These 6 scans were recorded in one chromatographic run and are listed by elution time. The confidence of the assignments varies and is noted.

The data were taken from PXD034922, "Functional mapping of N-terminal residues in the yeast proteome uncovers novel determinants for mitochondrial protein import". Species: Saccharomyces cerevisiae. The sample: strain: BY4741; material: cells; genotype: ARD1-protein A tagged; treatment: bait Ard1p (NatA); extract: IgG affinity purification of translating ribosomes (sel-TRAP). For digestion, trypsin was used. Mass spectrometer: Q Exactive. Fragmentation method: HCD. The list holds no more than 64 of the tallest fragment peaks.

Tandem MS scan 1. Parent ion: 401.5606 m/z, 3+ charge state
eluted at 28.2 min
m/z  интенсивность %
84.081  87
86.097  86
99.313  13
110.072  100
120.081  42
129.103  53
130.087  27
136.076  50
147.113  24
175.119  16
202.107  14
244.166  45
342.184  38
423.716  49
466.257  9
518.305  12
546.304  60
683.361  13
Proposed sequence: unassigned

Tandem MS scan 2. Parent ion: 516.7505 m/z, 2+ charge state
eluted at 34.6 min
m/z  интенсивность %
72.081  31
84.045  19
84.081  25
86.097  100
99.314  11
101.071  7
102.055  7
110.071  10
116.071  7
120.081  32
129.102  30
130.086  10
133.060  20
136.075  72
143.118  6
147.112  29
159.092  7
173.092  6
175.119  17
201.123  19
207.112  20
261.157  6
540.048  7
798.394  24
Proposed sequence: unassigned

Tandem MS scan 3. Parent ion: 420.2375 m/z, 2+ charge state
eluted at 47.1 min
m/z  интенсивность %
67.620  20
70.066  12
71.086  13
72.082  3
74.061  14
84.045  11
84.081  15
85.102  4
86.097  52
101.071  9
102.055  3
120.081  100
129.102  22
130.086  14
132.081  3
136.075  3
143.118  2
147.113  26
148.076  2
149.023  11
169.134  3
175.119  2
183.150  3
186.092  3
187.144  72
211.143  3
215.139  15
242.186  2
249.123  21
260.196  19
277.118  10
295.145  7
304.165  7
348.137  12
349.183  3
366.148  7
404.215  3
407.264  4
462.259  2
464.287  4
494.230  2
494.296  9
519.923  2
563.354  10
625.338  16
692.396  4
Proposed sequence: FEVGFLK [weak, 55%] / TLMSFLK [weak, 40%]
What each peak is (top candidate): 72.082 is immonium V, 84.045 is immonium E-H2O, 84.081 is immonium K-NH3, 86.097 is immonium L/I, 102.055 is immonium E, 120.081 is immonium F, 129.102 is y1-H2O, 130.086 is y1-NH3, 147.113 is y1, 242.186 is y2-H2O, 249.123 is a2, 260.196 is y2, 277.118 is b2, 304.165 is VGF internal, 407.264 is y3, 464.287 is y4, 563.354 is y5, 692.396 is y6

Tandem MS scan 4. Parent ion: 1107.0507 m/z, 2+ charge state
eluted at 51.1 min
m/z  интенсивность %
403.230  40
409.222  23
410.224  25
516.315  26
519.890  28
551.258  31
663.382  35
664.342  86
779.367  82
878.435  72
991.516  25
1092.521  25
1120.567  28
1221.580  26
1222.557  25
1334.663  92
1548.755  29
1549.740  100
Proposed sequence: unknown

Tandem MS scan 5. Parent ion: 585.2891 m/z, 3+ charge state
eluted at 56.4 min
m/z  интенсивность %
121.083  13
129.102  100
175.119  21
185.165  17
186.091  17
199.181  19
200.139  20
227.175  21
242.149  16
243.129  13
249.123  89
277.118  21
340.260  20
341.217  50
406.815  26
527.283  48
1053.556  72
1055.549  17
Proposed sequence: unknown

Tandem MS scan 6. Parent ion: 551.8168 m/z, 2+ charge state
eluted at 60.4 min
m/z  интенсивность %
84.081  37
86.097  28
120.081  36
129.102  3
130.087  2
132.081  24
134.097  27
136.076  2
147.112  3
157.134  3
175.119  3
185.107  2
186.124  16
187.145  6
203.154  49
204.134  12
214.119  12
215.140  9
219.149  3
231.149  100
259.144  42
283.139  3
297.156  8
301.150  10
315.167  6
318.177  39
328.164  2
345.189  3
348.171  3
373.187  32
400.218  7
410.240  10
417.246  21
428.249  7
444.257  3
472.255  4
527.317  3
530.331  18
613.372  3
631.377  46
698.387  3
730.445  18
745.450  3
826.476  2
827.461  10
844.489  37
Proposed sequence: not identified